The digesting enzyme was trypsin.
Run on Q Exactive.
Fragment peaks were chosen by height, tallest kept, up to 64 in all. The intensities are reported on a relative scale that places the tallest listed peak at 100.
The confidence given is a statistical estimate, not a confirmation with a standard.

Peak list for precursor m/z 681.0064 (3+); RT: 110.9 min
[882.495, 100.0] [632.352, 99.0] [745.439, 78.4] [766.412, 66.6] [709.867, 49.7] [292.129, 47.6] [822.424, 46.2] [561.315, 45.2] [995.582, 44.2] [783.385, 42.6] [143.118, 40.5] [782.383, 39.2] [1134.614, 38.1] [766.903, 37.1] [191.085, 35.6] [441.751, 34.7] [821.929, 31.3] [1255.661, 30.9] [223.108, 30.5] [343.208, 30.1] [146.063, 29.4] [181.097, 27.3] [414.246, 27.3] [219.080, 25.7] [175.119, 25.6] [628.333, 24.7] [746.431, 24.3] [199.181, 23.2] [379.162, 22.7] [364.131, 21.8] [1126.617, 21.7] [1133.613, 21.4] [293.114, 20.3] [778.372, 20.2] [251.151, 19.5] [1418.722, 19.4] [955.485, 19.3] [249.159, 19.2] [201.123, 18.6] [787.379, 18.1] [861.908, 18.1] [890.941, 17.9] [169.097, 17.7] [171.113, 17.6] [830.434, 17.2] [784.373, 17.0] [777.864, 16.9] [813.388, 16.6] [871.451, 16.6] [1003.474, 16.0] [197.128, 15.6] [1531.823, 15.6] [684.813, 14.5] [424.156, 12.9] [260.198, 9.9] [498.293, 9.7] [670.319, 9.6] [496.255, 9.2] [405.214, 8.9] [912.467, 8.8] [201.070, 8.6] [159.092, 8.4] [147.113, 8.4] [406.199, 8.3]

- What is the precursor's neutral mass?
  It comes to 2039.997 Da, via (m/z − 1.00728) × 3.

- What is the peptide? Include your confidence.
  MSYQLYEMLHLAFAPAR
Probability: 0.99

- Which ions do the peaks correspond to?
  175.119 [y1], 343.208 [y3], 414.246 [y4], 561.315 [y5], 632.352 [y6], 745.439 [y7], 882.495 [y8], 441.751 [y8^2+], 995.582 [y9], 498.293 [y9^2+], 1126.617 [y10], 1255.661 [y11], 628.333 [y11^2+], 1418.722 [y12], 709.867 [y12^2+], 1531.823 [y13], 766.412 [y13^2+], 830.434 [y14^2+], 955.485 [y16^2+], 219.080 [b2], 821.929 [y14-NH3^2+], 201.070 [b2-H2O], 364.131 [b3-H2O], 191.085 [a2], 169.097 [AP internal], 251.151 [LH internal], 292.129 [YQ internal], 293.114 [YE internal], 379.162 [SYQ internal], 405.214 [YQL internal], 406.199 [LYE internal], 424.156 [YEM internal], 822.424 [y14-NH3^2+ 13C]

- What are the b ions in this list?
  b2.

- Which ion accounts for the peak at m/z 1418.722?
  The signal at m/z 1418.722 corresponds to y12, namely the last 12 residues (YEMLHLAFAPAR), charge 1+.

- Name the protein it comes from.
  Polyhydroxyalkanoate depolymerase (F7D13_04235, A0ABX6EHG3, Methylocystis rosea), residues 4 to 20 (shared; other genes: 1).

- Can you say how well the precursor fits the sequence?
  theoretical_mz=681.0060; error=+0.6 ppm.